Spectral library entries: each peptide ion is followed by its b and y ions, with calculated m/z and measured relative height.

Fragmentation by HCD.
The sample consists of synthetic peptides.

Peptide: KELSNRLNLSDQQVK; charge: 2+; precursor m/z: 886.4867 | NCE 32
{147.113, 36} y1
{246.181, 42} y2
{258.145, 6} b2
{371.229, 8} b3
{374.240, 16} y3
{502.298, 57} y4
{534.812, 5} b9(2+)
{578.328, 5} b10(2+)
{617.325, 13} y5
{635.841, 31} b11(2+)
{699.870, 60} b12(2+)
{701.376, 4} y12(2+)
{704.357, 23} y6
{728.405, 13} b6
{757.918, 43} y13(2+)
{763.900, 100} b13(2+)
{813.434, 72} b14(2+)
{817.441, 10} y7
{822.439, 22} y14(2+)
{841.489, 11} b7
{931.484, 8} y8
{955.532, 18} b8
{1044.568, 8} y9
{1068.616, 22} b9
{1155.648, 10} b10
{1270.675, 99} b11
{1314.712, 4} y11
{1398.734, 28} b12
{1401.745, 6} y12
{1514.828, 6} y13
{1526.792, 19} b13
{1643.871, 6} y14

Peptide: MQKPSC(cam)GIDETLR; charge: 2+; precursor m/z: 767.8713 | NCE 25
{175.119, 3} y1
{260.106, 36} b2
{388.201, 8} b3
{389.251, 2} y3
{485.254, 1} b4
{518.293, 7} y4
{574.274, 6} y10(2+)
{633.320, 1} y5
{638.322, 41} y11(2+)
{702.351, 2} y12(2+)
{732.317, 2} b6
{803.426, 2} y7
{963.456, 2} y8
{1017.449, 3} b9
{1050.488, 3} y9
{1146.492, 1} b10
{1147.541, 100} y10
{1275.636, 10} y11

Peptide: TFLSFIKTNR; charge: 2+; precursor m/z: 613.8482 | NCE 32
{175.119, 7} y1
{249.123, 84} b2
{289.162, 3} y2
{316.198, 2} y5(2+)
{362.207, 12} b3
{389.732, 10} y6(2+)
{390.210, 18} y3
{433.248, 32} y7(2+)
{449.239, 7} b4
{489.790, 46} y8(2+)
{518.305, 43} y4
{563.324, 16} y9(2+)
{596.308, 3} b5
{631.389, 40} y5
{709.392, 2} b6
{778.457, 40} y6
{865.489, 100} y7
{938.535, 1} b8
{978.573, 69} y8
{1125.641, 2} y9

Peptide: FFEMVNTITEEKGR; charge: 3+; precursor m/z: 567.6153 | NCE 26
{175.119, 2} y1
{232.140, 3} y2
{295.144, 23} b2
{360.188, 2} y6(2+)
{360.235, 2} y3
{416.730, 1} y7(2+)
{424.187, 10} b3
{467.254, 2} y8(2+)
{489.278, 3} y4
{524.275, 17} y9(2+)
{555.227, 1} b4
{573.809, 28} y10(2+)
{618.321, 5} y5
{639.330, 35} y11(2+)
{654.296, 1} b5
{703.851, 100} y12(2+)
{719.368, 25} y6
{735.353, 2} b12(2+)
{777.385, 25} y13(2+)
{832.452, 8} y7
{869.386, 1} b7
{933.500, 6} y8
{1047.543, 10} y9
{1146.611, 3} y10

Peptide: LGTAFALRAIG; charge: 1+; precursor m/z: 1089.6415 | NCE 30
{416.262, 23} y4
{490.266, 11} b5
{561.303, 40} b6
{600.383, 14} y6
{674.387, 18} b7
{747.451, 14} y7
{830.488, 100} b8
{901.525, 39} b9
{1014.609, 39} b10

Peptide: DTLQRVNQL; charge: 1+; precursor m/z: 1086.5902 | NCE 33
{217.082, 3} b2
{260.160, 2} y2
{330.166, 4} b3
{374.203, 3} y3
{458.225, 7} b4
{614.326, 12} b5
{629.373, 5} y5
{713.394, 4} b6
{757.432, 3} y6
{827.437, 7} b7
{870.516, 3} y7
{955.496, 11} b8
{971.563, 100} y8

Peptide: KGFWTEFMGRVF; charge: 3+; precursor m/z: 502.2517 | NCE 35
{166.086, 8} y1
{186.124, 1} b2
{239.642, 1} y4(2+)
{260.139, 1} b4(2+)
{265.155, 4} y2
{305.163, 4} y5(2+)
{310.663, 1} b5(2+)
{333.192, 6} b3
{378.697, 3} y6(2+)
{421.256, 2} y3
{478.277, 100} y4
{519.271, 10} b4
{609.318, 67} y5
{620.319, 9} b5
{620.800, 2} b10(2+)
{660.316, 1} y10(2+)
{670.334, 1} b11(2+)
{749.362, 21} b6
{756.386, 33} y6
{885.429, 4} y7
{896.430, 7} b7
{986.476, 1} y8